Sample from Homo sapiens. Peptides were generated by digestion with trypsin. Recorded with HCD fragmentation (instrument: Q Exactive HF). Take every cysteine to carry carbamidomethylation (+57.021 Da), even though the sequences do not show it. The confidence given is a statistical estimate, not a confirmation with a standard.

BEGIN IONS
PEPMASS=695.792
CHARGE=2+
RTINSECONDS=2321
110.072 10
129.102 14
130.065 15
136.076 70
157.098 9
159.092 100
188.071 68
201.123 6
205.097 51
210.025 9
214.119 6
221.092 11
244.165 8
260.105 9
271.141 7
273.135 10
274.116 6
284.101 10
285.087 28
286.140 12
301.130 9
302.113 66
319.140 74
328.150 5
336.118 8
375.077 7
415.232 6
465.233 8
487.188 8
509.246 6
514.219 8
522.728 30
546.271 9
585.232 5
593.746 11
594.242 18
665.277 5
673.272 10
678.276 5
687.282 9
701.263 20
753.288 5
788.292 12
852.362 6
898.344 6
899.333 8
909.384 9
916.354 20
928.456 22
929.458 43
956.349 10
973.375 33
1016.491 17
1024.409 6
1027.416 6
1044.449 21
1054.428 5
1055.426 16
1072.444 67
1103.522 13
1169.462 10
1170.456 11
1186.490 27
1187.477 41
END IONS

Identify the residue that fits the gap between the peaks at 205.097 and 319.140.
The gap amounts to 114.043; the matching residue is asparagine (N) at residue mass 114.043.

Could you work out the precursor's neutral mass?
By the relation M = (m/z − 1.00728) × 2, M is 1389.569 Da.

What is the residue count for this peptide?
Length: 12 residues.

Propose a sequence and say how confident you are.
YGDNNHSQGVNW
Confidence in the match: 0.99
Competing matches: n/a

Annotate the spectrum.
110.072  H immonium
129.102  int. GV-CO
136.076  Y immonium
157.098  int. GV
159.092  W immonium
205.097  y1
214.119  int. VN
221.092  b2
271.141  int. GVN
301.130  y2-H2O
302.113  y2-NH3
319.140  y2
336.118  b3
487.188  b9 2+
585.232  b11-NH3 2+
593.746  b11 2+
673.272  a6
687.282  p-NH3 2+
701.263  b6
788.292  b7
898.344  b8-H2O
899.333  b8-NH3
916.354  b8
956.349  b9-NH3
973.375  b9
1044.449  a10
1054.428  b10-H2O
1055.426  b10-NH3
1072.444  b10
1169.462  b11-NH3
1170.456  b11-NH3 M+1
1186.490  b11